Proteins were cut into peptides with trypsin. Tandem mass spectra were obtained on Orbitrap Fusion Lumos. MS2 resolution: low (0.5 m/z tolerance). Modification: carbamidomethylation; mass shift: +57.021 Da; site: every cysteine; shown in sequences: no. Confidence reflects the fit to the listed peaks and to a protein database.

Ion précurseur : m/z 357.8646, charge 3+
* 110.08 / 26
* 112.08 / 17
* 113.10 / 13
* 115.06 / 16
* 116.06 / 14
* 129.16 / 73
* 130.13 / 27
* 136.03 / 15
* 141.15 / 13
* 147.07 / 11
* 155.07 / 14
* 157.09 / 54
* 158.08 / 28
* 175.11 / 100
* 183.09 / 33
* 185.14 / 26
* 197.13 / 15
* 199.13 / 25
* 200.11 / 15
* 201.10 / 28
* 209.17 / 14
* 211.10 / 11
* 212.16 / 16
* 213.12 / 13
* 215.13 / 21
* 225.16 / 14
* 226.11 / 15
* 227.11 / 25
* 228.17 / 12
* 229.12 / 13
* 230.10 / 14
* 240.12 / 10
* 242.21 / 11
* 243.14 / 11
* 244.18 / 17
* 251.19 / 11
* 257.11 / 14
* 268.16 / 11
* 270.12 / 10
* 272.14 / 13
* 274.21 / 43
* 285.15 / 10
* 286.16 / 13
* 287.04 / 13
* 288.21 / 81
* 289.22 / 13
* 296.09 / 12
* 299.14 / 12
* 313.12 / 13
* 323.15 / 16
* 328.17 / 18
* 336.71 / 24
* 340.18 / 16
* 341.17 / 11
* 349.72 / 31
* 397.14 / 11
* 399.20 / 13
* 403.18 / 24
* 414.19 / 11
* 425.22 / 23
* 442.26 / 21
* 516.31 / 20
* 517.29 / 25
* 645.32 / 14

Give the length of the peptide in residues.
It has 9 residues.

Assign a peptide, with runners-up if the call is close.
  SPEIKNDIR - 99%

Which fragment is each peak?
{"175.11": "y1 +R", "288.21": "y2 +I", "403.18": "y3 +D", "517.29": "y4 +N", "645.32": "y5 +K", "185.14": "b2 +SP", "296.09": "b3-H2O", "286.16": "a3", "157.09": "a2 or y1-H2O"}

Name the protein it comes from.
CDP-diacylglycerol--serine O-phosphatidyltransferase PssA (pssA, P23830), residues 208 to 216.

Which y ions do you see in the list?
y1, y2, y3, y4 and y5.